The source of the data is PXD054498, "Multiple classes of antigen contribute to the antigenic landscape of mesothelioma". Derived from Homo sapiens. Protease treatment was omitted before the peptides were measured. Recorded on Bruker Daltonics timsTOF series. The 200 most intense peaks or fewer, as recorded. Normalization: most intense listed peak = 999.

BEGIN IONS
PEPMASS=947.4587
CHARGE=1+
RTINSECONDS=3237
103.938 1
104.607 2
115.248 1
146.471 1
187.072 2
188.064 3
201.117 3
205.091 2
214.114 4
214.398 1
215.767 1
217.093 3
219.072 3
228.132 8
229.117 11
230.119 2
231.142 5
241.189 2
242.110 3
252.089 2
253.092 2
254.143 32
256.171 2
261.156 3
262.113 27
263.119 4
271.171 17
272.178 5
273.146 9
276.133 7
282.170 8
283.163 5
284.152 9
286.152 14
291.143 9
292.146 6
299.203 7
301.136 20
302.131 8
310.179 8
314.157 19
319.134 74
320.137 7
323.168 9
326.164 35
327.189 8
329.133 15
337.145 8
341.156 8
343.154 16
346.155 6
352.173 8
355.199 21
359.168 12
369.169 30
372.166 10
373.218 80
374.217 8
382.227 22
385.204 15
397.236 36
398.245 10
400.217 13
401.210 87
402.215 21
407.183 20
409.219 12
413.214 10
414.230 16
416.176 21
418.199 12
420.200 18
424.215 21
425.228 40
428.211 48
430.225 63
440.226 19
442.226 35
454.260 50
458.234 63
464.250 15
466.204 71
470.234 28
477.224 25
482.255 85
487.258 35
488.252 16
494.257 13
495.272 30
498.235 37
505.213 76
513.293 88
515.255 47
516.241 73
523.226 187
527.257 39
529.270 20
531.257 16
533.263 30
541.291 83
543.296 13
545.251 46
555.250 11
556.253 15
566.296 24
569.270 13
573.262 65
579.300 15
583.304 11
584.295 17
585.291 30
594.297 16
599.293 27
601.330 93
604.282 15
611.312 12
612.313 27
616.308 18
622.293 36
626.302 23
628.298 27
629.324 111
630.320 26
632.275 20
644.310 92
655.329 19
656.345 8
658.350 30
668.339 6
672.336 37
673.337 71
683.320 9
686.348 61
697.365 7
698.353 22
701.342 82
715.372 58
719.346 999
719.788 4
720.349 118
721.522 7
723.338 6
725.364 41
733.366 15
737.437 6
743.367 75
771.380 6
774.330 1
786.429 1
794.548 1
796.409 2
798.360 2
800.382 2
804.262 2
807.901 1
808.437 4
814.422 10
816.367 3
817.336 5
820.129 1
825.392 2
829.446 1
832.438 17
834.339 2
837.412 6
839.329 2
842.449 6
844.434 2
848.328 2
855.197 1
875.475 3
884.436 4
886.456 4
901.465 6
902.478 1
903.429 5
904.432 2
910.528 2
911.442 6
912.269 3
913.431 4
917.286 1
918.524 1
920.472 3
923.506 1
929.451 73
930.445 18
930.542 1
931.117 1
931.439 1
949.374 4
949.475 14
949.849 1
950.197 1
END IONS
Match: DLPVGFGGW (very strong, 99%)
Molecular formula: C46H62N10O12
Intensity explained: 53%
Bond coverage: 8 of 8
Protein: Coagulation factor XIII A chain (F13A1, P00488)
Precursor neutral mass: 946.451 Da
Fragment assignments:
719.346 → y7+
523.226 → y5+
720.349 → y7+ isotope
629.324 → b6+
601.330 → a6+
401.210 → PVGF internal
482.255 → b5+
743.367 → b8+
319.134 → y3+
929.451 → precursor-H2O+
466.204 → y4+
458.234 → PVGFG internal
686.348 → b7+
715.372 → a8+
454.260 → a5+
515.255 → PVGFGG internal
725.364 → b8-H2O+
425.228 → b4+
622.293 → y6+
397.236 → a4+
326.164 → b3+
254.143 → PVG internal
658.350 → a7+
262.113 → y2+
630.320 → b6+ isotope
402.215 → PVGF internal isotope
930.445 → precursor-H2O+ isotope
832.438 → y8+
464.250 → b5-H2O+
611.312 → b6-H2O+
229.117 → b2+
398.245 → a4+ isotope
320.137 → y3+ isotope
668.339 → b7-H2O+
263.119 → y2+ isotope
201.117 → a2+
205.091 → y1+
230.119 → b2+ isotope
931.439 → precursor-H2O+ 2nd isotope